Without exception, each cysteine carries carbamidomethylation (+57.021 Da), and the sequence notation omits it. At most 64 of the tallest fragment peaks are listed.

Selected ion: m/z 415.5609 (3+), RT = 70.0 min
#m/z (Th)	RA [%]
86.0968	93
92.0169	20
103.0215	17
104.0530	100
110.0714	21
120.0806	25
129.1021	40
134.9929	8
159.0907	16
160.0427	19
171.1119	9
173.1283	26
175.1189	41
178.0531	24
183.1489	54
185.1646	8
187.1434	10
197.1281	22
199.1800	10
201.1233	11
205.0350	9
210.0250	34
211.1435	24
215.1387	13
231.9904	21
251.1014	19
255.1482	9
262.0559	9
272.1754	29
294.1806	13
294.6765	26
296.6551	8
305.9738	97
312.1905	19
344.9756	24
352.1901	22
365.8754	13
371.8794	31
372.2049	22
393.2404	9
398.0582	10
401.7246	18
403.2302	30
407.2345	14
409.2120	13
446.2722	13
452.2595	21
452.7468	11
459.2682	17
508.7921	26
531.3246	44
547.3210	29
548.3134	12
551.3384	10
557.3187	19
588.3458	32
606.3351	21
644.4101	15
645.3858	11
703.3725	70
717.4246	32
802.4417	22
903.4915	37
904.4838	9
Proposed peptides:
1. MPLTVN[+0.9840]GKLDR | firm, 99%
Cleavages seen: 9 of 10
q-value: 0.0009
Measured neutral mass: 1243.661 Da
Residues the ladder does not order: L9-D10
Labelled peaks:
mz,ion
175.1189,y1
403.2302,y3
531.3246,y4
588.3458,y5
294.6765,y5 2+
703.3725,y6
352.1901,y6 2+
802.4417,y7
401.7246,y7 2+
903.4915,y8
508.7921,y9 2+
557.3187,y10 2+
371.8794,y10 3+
548.3134,y10-H2O 2+
294.1806,internal-PLT-H2O
312.1905,internal-PLT
86.0968,imm(L/I)
104.0530,imm(M)

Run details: In terms of species, the sample is from Pseudomonas aeruginosa PAO1. Conditions of this sample: strain: PAO1; material: cell lysate; medium: iron-starvation medium. The peptides come from proteins digested with trypsin. Acquired on Q Exactive.